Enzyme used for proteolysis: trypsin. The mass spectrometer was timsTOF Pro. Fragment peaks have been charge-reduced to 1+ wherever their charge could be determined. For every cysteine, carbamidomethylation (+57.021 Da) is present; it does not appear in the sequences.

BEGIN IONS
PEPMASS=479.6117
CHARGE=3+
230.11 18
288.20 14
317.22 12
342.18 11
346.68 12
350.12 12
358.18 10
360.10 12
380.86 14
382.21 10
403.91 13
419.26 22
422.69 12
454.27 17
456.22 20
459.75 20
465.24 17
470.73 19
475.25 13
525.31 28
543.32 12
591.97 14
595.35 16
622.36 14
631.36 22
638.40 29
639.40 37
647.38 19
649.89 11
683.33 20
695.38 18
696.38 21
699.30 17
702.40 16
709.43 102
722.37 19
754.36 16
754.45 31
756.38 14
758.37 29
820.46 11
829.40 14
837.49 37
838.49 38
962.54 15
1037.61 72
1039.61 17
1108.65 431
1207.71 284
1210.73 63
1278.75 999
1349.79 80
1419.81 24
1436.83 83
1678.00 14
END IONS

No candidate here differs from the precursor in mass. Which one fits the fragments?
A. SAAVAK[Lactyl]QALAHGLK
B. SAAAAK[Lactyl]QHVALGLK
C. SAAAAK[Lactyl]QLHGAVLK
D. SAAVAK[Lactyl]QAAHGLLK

Answer: A

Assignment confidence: highly likely, 90%
Peaks accounted for:
230.11 b3
317.22 y3
382.21 b5-H2O
454.27 y4
525.31 y5
631.36 y12-NH3^2
638.40 y6
709.43 y7
820.46 y8-NH3
837.49 y8
838.49 y8 M+1
1037.61 y9
1108.65 y10
1207.71 y11
1278.75 y12
1349.79 y13